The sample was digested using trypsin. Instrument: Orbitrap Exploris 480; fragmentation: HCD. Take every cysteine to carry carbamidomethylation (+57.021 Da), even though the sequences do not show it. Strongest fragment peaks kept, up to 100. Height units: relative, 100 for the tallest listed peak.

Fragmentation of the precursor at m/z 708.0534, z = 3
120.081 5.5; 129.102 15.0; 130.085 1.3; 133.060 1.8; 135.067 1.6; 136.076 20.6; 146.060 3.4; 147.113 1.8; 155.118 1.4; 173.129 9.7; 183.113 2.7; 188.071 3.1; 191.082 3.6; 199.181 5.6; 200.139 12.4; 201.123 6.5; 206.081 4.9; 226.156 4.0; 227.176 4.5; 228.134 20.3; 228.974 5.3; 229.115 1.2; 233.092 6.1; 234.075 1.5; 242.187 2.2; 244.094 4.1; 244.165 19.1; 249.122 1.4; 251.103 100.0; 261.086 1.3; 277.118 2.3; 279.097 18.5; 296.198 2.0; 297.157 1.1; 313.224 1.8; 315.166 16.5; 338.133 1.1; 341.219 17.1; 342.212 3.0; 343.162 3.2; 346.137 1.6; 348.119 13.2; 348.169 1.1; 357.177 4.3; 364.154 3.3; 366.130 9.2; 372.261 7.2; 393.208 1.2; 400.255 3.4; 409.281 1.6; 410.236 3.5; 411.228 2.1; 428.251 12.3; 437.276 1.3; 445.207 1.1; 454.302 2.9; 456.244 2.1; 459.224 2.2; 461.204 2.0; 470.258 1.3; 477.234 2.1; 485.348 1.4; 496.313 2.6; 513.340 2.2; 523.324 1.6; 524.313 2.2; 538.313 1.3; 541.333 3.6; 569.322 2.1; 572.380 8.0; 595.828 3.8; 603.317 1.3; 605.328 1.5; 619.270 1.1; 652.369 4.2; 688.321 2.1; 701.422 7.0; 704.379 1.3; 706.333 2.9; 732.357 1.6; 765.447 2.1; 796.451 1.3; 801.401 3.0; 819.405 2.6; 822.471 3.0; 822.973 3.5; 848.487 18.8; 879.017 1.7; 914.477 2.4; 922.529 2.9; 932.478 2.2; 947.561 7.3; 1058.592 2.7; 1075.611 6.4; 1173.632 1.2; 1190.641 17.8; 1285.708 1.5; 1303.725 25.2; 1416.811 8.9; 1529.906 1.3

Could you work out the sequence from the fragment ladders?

The neutral mass calculated from the precursor m/z 708.0534 and charge 3+ is 2121.138 Da.

We read the y series from the C-terminus, starting from water plus a proton (19.018):
y1 147.113: +128.095 = K
y2 244.165: +97.052 = P
y3 372.261: +128.096 = K
y4 485.348: +113.087 = L/I
y5 572.380: +87.032 = S
y6 701.422: +129.042 = E
y7 848.487: +147.065 = F
y8 947.561: +99.074 = V
y9 1075.611: +128.050 = Q
y10 1190.641: +115.030 = D
y11 1303.725: +113.084 = L/I
y12 1416.811: +113.086 = L/I
y13 1529.906: +113.095 = L/I
From the end of the y ladder to the whole peptide (MH+): 592.24 = unidentified residues

b ions read from the N-terminal end; the starting point is a proton (1.007):
b2 279.097: +278.090 = a gap that may be D + Y, or F + M, or M + M(+15.99) (this step gives no order)
b3 366.130: +87.033 = S
b? 706.333: +340.203 = unidentified residues

b 366.130 plus y 1529.906 differs from the neutral mass plus two protons by 227.12 = a gap that may be L/I + N, or Q + V (this step gives no order)

These singly charged ions give only part of the sequence: [gap 278.090]S[gap 227.12]LLLDQVFESLKPK. L = Leu or Ile.

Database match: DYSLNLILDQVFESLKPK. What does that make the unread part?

278.090 Da is DY, whose residues add up to 278.090.
227.12 Da is LN, whose residues add up to 227.127.
Peptide mass: 2121.136 Da (calculated).

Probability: 99%
Explained peaks: 147.113 -> y1, 244.165 -> y2, 372.261 -> y3, 485.348 -> y4, 572.380 -> y5, 701.422 -> y6, 848.487 -> y7, 947.561 -> y8, 1075.611 -> y9, 538.313 -> y9^2, 1190.641 -> y10, 595.828 -> y10^2, 1303.725 -> y11, 652.369 -> y11^2, 1416.811 -> y12, 1529.906 -> y13, 765.447 -> y13^2, 822.471 -> y14^2, 879.017 -> y15^2, 922.529 -> y16^2, 279.097 -> b2, 366.130 -> b3, 706.333 -> b6, 129.102 -> y1-H2O, 130.085 -> y1-NH3, 226.156 -> y2-H2O, 342.212 -> y6-H2O^2, 1058.592 -> y9-NH3, 1173.632 -> y10-NH3, 1285.708 -> y11-H2O, 261.086 -> b2-H2O, 348.119 -> b3-H2O, 461.204 -> b4-H2O, 688.321 -> b6-H2O, 801.401 -> b7-H2O, 251.103 -> a2, 338.133 -> a3, 173.129 -> int. SL-CO, 183.113 -> int. SL-H2O, 199.181 -> int. LI-CO, 200.139 -> int. LN-CO, 201.123 -> int. SL, 227.176 -> int. LI, 228.134 -> int. LN, 242.187 -> int. LK, 244.094 -> int. DQ, 249.122 -> int. FE-CO, 277.118 -> int. FE, 297.157 -> int. SLN-H2O, 315.166 -> int. SLN, 341.219 -> int. LNL, 343.162 -> int. DQV, 357.177 -> int. LDQ, 428.251 -> int. SLNL, 454.302 -> int. LNLI, 456.244 -> int. LDQV, 470.258 -> int. ILDQ, 477.234 -> int. FESL, 120.081 -> immonium F, 136.076 -> immonium Y, 822.973 -> y14^2 iso1